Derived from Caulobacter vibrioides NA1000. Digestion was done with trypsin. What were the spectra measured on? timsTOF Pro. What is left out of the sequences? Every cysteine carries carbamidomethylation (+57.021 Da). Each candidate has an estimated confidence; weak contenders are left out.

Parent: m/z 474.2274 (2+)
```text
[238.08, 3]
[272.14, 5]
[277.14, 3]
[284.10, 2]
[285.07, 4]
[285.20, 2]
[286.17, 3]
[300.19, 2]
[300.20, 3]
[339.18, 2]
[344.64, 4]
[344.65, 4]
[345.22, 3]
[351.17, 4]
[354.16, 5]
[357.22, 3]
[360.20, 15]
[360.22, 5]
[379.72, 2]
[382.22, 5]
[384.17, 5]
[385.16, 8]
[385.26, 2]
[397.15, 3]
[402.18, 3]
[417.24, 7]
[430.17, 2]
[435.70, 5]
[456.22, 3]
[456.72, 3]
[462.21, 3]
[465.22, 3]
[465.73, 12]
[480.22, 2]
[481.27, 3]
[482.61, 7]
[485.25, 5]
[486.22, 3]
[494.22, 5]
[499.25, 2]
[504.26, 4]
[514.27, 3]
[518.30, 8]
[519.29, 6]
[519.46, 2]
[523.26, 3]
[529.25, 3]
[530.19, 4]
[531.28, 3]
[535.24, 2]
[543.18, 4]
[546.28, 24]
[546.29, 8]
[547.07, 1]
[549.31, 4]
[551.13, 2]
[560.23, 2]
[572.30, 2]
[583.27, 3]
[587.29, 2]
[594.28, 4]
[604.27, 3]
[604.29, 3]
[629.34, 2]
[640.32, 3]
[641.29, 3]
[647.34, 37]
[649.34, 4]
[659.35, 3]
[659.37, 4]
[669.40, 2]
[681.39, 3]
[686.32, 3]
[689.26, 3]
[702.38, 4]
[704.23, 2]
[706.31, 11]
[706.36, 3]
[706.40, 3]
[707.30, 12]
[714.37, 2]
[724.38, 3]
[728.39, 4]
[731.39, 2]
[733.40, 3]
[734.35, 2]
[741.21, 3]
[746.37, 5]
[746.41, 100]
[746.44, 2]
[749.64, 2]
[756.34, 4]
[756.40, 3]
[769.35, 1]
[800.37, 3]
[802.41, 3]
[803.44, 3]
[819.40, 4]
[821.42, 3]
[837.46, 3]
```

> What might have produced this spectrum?
  QLCWANR, 0.95

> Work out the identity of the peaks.
272.14: y2-NH3
360.20: y3
384.17: b3-H2O
385.16: b3-NH3
402.18: b3
465.22: precursor-H2O 2+
529.25: y4-NH3
546.28: y4
641.29: b5-H2O
706.31: y5
819.40: y6
Probable co-eluting peptide: TVVETLER [z=2] - y3 417.24, y4 518.30, y5 647.34, y6 746.41